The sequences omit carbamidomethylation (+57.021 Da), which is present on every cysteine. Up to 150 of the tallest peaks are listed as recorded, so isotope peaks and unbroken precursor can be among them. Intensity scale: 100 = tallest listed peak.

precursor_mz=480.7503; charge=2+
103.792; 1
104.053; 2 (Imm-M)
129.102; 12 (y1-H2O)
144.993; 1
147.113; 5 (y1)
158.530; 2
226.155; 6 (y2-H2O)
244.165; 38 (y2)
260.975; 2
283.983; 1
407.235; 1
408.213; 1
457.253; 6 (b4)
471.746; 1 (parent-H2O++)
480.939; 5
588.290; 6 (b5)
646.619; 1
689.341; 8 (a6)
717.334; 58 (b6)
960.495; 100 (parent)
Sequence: RSVNMEPK, confident, 99%
Modified residues: none | Precursor error: +0.2 ppm | Share of listed intensity explained: 94% | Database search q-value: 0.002 | Taxon: Escherichia coli | Neutral mass: 959.486 Da | Order not shown by the fragments: R1-N4

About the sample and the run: Source organism: Escherichia coli. Minicells purified and lysed; anti-GFP pull-down of MS2-GFP-bound mRNA-protein complexes; on-bead trypsin digestion, C18 stage tips; nano-UPLC (Easy-nLC1000) 240-min gradient on Q Exactive Plus, HCD; MaxQuant/Perseus analysis. Experimental condition: strain: chi1488 (minicell-producing); material: minicells (cell poles); extract: anti-GFP pull-down of MS2-GFP-bound RNA, on-bead tryptic digest. Digestion of the proteins employed trypsin. The instrument in this experiment was Q Exactive Plus. The software merged each recognised isotope cluster into one peak at charge 1.